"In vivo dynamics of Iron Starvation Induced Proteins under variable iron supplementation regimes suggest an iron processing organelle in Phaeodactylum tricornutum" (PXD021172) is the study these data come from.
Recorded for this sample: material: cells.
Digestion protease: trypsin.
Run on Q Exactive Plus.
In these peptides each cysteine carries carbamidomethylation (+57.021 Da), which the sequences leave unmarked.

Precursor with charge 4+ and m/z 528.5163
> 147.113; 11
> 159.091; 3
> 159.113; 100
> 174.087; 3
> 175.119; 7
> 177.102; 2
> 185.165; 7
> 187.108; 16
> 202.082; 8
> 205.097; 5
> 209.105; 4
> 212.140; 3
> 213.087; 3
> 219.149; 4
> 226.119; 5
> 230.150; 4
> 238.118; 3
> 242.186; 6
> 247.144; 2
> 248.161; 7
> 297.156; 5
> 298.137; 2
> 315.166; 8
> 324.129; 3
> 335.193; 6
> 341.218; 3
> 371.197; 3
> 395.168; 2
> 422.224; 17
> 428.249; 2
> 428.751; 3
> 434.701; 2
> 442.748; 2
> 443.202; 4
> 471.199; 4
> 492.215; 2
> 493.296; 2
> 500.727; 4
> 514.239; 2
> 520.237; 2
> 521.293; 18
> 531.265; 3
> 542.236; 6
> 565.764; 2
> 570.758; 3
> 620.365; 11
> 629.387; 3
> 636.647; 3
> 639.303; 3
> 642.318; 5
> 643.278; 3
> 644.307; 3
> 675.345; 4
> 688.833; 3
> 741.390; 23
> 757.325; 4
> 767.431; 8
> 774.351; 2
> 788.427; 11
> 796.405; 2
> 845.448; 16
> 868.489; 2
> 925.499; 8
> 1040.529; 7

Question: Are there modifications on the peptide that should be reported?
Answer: None.

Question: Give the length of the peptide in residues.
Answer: The peptide is 20 residues long.

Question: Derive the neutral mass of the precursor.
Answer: From (m/z − 1.00728) × 4 we get 2110.036 Da.

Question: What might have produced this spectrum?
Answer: SVFGEHATNKDGTFVVSSTK, near certain, 99%

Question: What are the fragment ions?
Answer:
147.113 → y1
248.161 → y2
335.193 → y3
422.224 → y4
521.293 → y5
620.365 → y6
767.431 → y7
925.499 → y9
1040.529 → y10
796.405 → y15^2
642.318 → y18^3
675.345 → y19^3
187.108 → b2
520.237 → b5
230.150 → y2-18
159.113 → a2
177.102 → internal FG-28
205.097 → internal FG
209.105 → internal HA
219.149 → internal VF-28
247.144 → internal VF
324.129 → internal GEH
395.168 → internal GEHA
471.199 → internal FGEH

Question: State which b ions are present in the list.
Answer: b2 and b5.

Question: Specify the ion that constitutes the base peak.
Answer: m/z 159.113, ion a2, the first 2 residues (SV), charge 1+, minus CO.

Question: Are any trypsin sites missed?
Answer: 1 missed, following K10.